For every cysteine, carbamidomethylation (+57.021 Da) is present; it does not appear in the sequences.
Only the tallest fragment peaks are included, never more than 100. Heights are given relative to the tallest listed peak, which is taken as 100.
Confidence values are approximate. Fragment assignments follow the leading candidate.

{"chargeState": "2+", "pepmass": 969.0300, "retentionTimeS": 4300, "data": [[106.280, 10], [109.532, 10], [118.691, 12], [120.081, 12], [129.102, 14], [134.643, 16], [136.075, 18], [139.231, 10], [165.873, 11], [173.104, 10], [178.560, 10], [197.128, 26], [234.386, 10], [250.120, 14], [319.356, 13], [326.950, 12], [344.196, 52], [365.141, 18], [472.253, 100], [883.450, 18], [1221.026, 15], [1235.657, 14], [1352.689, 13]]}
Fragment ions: y8+ = 883.450, y12+ = 1352.689, b2+ = 197.128, b3+ = 344.196, b5+ = 472.253, y1-H2O+ = 129.102, imm. F = 120.081
Putative peptide: (+26)-LGFAGLVQEISFGTTKDK 0.40

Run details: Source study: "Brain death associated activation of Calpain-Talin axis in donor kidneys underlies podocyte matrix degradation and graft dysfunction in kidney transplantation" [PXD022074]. Sample from Homo sapiens. The sample: run type: fraction series; material: kidney cortex biopsy, pooled; fraction: gel slice 12. The sample was digested using trypsin. What were the spectra measured on? Q Exactive HF.